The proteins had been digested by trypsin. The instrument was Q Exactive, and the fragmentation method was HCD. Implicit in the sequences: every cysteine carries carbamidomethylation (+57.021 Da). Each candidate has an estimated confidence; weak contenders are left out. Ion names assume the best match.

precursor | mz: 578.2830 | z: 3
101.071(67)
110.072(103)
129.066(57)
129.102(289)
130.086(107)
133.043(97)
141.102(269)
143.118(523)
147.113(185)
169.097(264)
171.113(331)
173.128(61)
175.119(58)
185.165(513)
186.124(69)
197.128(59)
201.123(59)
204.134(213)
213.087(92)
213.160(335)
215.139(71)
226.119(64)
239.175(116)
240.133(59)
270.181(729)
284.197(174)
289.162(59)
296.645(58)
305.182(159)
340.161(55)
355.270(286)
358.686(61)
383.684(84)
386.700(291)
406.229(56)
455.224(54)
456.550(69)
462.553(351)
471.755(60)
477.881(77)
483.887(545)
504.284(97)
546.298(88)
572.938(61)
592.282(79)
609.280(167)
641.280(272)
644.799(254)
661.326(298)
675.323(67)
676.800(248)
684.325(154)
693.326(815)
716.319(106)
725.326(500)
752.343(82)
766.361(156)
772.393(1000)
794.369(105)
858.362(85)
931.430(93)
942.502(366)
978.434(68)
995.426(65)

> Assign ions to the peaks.
147.11 = y1 +K; 204.13 = y2 +G; 305.18 = y3 +T; 406.23 = y4 +T; 858.36 = y8; 995.43 = y9 +H; 641.28 = y12++ +GTQ; 676.80 = y13++ +A; 725.33 = y14++ +P; 483.89 = y14+++; 171.11 = b2 +GL; 284.20 = b3 +I; 129.10 = y1-H2O; 130.09 = y1-NH3; 186.12 = y2-H2O; 794.37 = y8-CH4SO; 931.43 = y9-CH4SO; 609.28 = y12-CH4SO++; 644.80 = y13-CH4SO++; 693.33 = y14-CH4SO++; 716.32 = y14-H2O++; 143.12 = a2; 226.12 = internal PAG; 455.22 = internal PAGTQ; 592.28 = internal PAGTQH; 101.07 = Imm-Q; 110.07 = Imm-H

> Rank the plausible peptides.
GLIPAGTQHSM(+15.99)M(+15.99)ATTGK
ID confidence: high, 99%